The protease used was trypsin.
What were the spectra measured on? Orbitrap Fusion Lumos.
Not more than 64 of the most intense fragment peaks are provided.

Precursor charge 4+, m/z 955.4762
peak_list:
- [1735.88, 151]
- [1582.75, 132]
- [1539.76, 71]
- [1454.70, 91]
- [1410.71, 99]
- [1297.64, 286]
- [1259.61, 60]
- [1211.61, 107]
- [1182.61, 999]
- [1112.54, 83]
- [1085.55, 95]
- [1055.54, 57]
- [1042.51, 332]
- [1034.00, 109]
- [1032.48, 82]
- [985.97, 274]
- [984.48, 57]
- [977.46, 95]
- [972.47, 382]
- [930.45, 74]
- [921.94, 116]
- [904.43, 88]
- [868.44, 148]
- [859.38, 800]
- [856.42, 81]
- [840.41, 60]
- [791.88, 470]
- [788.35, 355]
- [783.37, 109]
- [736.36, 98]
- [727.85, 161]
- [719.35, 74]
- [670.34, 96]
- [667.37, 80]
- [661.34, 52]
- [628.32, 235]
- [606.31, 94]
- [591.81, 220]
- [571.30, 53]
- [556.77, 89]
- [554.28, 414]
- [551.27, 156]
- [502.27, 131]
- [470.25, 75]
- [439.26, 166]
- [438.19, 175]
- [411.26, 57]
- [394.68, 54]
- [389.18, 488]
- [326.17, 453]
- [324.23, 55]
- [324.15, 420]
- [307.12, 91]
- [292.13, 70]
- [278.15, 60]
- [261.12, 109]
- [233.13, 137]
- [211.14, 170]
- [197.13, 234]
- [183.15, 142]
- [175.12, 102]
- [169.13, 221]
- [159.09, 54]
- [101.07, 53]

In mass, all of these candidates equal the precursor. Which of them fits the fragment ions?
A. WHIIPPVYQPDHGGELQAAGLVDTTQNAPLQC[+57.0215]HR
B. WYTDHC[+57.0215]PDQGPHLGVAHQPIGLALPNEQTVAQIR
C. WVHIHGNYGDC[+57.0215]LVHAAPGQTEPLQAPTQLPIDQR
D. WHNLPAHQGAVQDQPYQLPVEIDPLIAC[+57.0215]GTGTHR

Answer: D, WHNLPAHQGAVQDQPYQLPVEIDPLIAC[+57.0215]GTGTHR. Matched b and y ions by option: 6 for A, 2 for B, 3 for C and 34 for D.

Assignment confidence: 99%
Ions assigned:
101.07  imm(Q)
159.09  imm(W)
169.13  PV-CO internal
175.12  y1
183.15  LP-CO internal
197.13  PV internal
211.14  LP internal
233.13  PY-CO internal
261.12  PY internal
292.13  YQ internal
324.15  b2
324.23  PLI internal
326.17  PVE internal
389.18  QPY internal
394.68  y7++
438.19  b3
439.26  LPVE internal
470.25  y4
502.27  PYQL internal
551.27  b4
554.28  PVEID internal
556.77  b10++
571.30  y5
591.81  y11++
606.31  b11++
628.32  y6
670.34  b12++
727.85  b13++
783.37  b14-NH3++
788.35  y7
791.88  b14++
840.41  b15++
856.42  b7
859.38  y8
868.44  y16++
921.94  b16++
972.47  y9
977.46  b17-NH3++
984.48  b8
985.97  b17++
1034.00  b18-NH3++
1042.51  b18++
1085.55  y10
1112.54  b10
1182.61  y11
1211.61  b11
1297.64  y12
1410.71  y13
1454.70  b13
1539.76  y14
1582.75  b14
1735.88  y16